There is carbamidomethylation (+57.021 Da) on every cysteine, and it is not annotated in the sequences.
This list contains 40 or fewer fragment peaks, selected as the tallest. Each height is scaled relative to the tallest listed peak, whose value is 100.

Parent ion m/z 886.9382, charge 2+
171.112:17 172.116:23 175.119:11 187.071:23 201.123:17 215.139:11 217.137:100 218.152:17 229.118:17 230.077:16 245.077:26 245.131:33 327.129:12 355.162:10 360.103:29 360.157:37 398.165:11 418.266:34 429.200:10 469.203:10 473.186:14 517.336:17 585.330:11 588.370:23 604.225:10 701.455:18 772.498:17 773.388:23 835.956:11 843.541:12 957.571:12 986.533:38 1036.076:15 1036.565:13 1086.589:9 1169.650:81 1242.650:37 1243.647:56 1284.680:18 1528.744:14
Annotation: y2 +AK = 218.15, y4 +SL = 418.27, y5 +V = 517.34, y6 +A = 588.37, y7 +L = 701.46, y8 +A = 772.50, y10 +NA = 957.57, y12 +PD = 1169.65, y12++ = 585.33, y13 +D = 1284.68, y15 +DE = 1528.74, b2 +ML = 245.13, b3 +D = 360.16, b5 +ED = 604.23, y2-NH3 = 201.12, a2 = 217.14, internal AV = 171.11, internal LD = 229.12, internal DN = 230.08, internal DE = 245.08, internal PDN = 327.13, internal DED = 360.10, internal PDNA = 398.17, internal PDNAA = 469.20, internal LDED = 473.19
Plausible peptides:
1. MLDEDPDNAALAVSLAK, probability 99%
PTMs: none
Molecular formula: C75H125N19O28S
Calculated monoisotopic mass: 1771.8662 Da
Precursor error: -2.5 ppm
Bond coverage: 11 of 16
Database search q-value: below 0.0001
Organism: Ruegeria pomeroyi
Observed mass: 1771.862 Da
Order not fixed by the main ion series: M1-L2, P6-D7, N8-A9, S14-L15, A16-K17

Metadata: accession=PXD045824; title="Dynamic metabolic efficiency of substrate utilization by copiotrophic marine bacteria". Organisms in this study: Alteromonas macleodii and Ruegeria pomeroyi DSS-3. Recorded for this sample: strain: DSS-3; material: cells; medium: acetate. Peptides were produced with trypsin as the protease. For these measurements the instrument was Orbitrap Fusion.